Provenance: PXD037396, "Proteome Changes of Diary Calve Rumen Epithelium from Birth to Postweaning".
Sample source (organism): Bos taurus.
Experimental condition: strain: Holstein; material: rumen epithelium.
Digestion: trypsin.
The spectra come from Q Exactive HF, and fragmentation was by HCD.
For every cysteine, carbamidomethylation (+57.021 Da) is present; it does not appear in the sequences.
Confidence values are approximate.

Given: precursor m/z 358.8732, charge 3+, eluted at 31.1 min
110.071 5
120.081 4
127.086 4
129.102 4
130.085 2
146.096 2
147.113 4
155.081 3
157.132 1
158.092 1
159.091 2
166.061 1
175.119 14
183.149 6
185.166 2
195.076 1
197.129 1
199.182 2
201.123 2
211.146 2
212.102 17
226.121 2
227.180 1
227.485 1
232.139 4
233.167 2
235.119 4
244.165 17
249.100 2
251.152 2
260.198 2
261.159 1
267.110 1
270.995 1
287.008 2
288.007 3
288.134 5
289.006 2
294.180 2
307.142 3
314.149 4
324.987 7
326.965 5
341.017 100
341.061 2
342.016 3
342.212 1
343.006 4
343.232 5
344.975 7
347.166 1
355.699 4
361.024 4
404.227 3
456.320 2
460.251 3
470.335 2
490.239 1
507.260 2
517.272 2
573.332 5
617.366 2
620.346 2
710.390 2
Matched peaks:
imm H	110.07
a2	127.09
b2	155.08
y1-NH3	158.09
y1	175.12
y2	232.14
y3	347.17
y6++	355.70
y7++	404.23
y4	460.25
y5	573.33
y6	710.39
Possible identities:
#1 GPLPHLLDGR, 99%
Modifications: none; Calculated mass: 1073.5982 Da; Mass error: -0.4 ppm; Matched intensity: 16%; Protein match: Crystallin beta-gamma domain containing 1 (CRYBG1, A0A3Q1MCW7); Protein positions: 586-595; Order not shown by the fragments: G1-P2